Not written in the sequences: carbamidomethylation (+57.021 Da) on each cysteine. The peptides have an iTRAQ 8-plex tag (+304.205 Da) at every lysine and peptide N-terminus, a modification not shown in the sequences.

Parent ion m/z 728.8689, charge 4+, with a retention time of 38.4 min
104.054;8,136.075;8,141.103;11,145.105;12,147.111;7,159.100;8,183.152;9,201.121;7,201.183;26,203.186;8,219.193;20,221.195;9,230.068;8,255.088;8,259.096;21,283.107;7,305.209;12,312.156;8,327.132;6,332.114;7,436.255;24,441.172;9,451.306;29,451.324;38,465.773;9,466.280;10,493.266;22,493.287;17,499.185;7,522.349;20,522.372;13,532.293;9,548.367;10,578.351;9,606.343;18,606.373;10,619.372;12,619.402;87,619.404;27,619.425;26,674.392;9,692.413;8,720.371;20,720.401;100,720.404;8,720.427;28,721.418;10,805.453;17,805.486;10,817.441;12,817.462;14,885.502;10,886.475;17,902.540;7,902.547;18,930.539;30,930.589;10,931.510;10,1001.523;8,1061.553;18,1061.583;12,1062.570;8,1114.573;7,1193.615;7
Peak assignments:
451.324 → y(1)
522.349 → y(2)
619.404 → y(3)
805.486 → y(5)
436.255 → b(1)
493.266 → b(2)
720.401 → b(4)
817.462 → b(5)
930.539 → b(6)
1061.583 → b(7)
692.413 → a(4)
902.547 → a(6)
104.054 → M immonium
Suggested sequence: MGINPIMMSAGELESGNAGEPAK (90%)
Modifications: only the fixed ones; Chemical formula: C109[13C]14H206N32[15N]2O40S3; Calculated mass: 2911.4703 Da; Error: -8.2 ppm; Share of listed intensity explained: 33%; Bond coverage: 10 of 22; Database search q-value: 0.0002; Neutral mass: 2911.446 Da

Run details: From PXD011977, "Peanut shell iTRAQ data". Species of origin: Arachis hypogaea. Proteins were digested with trypsin. Analysis was carried out on TripleTOF 5600.